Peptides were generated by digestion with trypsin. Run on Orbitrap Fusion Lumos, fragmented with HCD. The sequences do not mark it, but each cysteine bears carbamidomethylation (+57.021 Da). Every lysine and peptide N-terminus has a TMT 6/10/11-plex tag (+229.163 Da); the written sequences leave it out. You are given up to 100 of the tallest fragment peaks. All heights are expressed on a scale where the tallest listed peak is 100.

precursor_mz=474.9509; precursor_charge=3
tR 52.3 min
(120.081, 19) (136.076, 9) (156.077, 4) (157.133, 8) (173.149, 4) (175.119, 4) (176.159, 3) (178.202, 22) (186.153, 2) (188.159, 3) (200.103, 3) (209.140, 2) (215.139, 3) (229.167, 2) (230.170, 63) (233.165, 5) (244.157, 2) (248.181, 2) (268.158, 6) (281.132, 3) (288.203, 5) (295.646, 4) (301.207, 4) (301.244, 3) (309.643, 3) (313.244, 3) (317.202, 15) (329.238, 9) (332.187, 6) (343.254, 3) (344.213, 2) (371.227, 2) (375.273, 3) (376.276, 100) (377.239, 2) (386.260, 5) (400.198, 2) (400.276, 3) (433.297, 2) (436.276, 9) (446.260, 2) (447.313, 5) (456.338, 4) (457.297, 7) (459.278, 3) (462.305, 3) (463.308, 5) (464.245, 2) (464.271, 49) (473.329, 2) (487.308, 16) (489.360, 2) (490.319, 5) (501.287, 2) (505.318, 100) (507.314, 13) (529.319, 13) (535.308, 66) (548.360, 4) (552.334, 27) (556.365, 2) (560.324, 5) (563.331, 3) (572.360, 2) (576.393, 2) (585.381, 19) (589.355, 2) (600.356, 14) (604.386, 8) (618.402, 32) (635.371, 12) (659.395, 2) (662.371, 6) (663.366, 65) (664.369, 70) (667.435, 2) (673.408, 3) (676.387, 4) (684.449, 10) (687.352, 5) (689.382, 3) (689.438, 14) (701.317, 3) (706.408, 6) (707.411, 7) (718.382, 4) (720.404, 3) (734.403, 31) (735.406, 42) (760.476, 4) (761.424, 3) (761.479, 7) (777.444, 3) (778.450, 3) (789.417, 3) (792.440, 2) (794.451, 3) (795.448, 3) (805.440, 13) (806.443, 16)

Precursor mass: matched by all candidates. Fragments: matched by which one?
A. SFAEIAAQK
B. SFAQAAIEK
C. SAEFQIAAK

The answer is B. Matched ions (b and y): 5 for A, 11 for B and 3 for C.

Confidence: 0.99
Ion assignments: 120.081: Imm-F, 200.103: internal-AQ, 230.170: whole tag, 244.157: y2-H2O^2, 317.202: b1, 376.276: y1, 436.276: a2, 446.260: b2-H2O, 464.271: b2, 487.308: y2-H2O, 505.318: y2, 507.314: a3, 535.308: b3, 618.402: y3, 635.371: a4, 663.366: b4, 689.438: y4, 706.408: a5, 734.403: b5, 760.476: y5, 777.444: a6, 805.440: b6